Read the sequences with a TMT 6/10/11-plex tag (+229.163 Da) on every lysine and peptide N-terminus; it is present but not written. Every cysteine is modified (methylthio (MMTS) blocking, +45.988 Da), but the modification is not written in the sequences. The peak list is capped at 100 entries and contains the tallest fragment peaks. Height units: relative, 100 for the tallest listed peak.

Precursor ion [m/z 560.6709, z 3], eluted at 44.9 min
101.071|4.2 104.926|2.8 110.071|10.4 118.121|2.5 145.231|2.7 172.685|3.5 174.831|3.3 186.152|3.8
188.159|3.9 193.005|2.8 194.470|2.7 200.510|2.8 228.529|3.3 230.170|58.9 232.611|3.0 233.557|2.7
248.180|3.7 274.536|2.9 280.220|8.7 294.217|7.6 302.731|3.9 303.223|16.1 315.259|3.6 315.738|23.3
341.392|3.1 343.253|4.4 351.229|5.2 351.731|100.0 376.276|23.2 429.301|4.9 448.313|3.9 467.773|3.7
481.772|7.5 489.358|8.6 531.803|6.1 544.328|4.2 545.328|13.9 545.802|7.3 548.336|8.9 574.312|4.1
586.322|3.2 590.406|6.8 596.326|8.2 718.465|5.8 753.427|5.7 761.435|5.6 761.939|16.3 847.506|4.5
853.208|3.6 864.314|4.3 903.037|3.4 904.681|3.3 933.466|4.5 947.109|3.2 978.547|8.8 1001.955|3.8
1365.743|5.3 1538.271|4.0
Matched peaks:
- 376.276: y1
- 489.358: y2
- 590.406: y3
- 718.465: y4
- 847.506: y5
- 978.547: y6
- 294.217: b1(2+)
- 351.731: b2(2+)
- 481.772: b4(2+)
- 545.802: b5(2+)
- 596.326: b6(2+)
- 101.071: immonium Q
- 230.170: cleaved tag
Sequence: KN(+0.98)MEQTIK
Estimated confidence: firm
Mods: deamidation on N2; Chemical formula: C65[13C]12H133N14[15N]3O21S; Bonds covered: 7 of 7

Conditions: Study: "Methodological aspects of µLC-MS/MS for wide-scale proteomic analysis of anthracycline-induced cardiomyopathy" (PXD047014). Material from Oryctolagus cuniculus was analysed. Sample details: strain: New Zealand White; material: left ventricular myocardium; tmt channels: daunorubicin-treated and saline control, 3 animals each. Enzyme used for proteolysis: trypsin. Acquired on Q Exactive with HCD.